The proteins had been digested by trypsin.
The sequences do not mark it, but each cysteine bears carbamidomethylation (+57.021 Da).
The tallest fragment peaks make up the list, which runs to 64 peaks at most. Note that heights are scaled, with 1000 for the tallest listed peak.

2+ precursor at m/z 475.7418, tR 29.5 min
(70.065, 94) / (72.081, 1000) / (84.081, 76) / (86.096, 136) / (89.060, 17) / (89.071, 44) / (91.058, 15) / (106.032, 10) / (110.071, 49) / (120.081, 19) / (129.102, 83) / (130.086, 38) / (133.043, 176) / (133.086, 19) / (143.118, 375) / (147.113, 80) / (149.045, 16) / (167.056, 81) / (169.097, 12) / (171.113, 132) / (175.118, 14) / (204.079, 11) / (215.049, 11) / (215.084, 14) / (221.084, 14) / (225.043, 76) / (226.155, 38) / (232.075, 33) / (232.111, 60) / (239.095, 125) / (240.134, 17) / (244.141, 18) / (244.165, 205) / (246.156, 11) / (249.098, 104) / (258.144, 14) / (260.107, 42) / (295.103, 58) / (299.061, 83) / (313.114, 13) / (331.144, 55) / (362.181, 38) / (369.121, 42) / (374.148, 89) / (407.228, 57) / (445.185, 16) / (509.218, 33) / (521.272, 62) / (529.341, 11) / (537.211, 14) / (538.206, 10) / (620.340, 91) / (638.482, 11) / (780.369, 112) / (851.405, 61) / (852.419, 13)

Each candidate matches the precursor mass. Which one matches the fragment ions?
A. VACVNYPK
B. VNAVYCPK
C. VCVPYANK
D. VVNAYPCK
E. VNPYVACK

A = VACVNYPK. Count of matched b and y ions: 9 for A, 3 for B, 3 for C, 2 for D and 2 for E.

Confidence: 99%
Peaks accounted for:
imm(P) 70.065
imm(V) 72.081
imm(K-NH3) 84.081
y(1)-H2O+ 129.102
y(1)-NH3+ 130.086
imm(C(cam)) 133.043
a(2)+ 143.118
y(1)+ 147.113
b(2)+ 171.113
internal AC-CO 204.079
y(2)-H2O+ 226.155
internal AC 232.075
internal CV-CO 232.111
y(2)+ 244.165
internal CV 260.107
b(3)+ 331.144
internal CVN 374.148
y(3)+ 407.228
internal ACVN 445.185
y(4)+ 521.272
internal CVNY 537.211
y(5)+ 620.340
y(6)+ 780.369
y(7)+ 851.405